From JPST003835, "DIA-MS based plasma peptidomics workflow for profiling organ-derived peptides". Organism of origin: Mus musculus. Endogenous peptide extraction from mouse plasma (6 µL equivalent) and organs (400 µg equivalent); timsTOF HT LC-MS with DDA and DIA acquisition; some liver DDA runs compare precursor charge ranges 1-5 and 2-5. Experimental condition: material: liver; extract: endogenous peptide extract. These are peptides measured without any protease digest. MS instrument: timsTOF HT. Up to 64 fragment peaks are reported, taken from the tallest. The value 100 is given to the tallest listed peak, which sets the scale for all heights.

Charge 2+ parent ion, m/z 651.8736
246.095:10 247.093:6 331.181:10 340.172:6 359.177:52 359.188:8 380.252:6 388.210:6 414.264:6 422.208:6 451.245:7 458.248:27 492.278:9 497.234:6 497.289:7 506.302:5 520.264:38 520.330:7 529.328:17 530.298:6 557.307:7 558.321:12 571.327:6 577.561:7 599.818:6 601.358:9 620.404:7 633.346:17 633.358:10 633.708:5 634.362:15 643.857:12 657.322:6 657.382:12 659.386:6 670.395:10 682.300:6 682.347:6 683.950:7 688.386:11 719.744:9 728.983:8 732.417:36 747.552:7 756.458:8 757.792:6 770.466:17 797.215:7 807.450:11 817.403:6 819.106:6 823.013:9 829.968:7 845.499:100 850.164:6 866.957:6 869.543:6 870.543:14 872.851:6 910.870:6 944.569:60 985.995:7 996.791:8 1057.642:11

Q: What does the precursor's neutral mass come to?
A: 1301.733 Da, where the mass equals 2 times (m/z − 1.00728).

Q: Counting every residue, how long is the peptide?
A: 12 residues.

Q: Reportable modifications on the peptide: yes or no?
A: No, there is none to report.

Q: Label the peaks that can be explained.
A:
y5 520.264
y6 +L 633.346
y7 +V 732.417
y8 +I 845.499
y9 +V 944.569
y10 +I 1057.642
y10^2 529.328
b2 +NM 246.095
b3 +I 359.177
b4 +V 458.248
b5 +I 571.327
b6 +V 670.395
a3 331.181
int(HHL) 388.210

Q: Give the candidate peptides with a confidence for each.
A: NMIVIVLGHHLG
Reliability: confident, 99%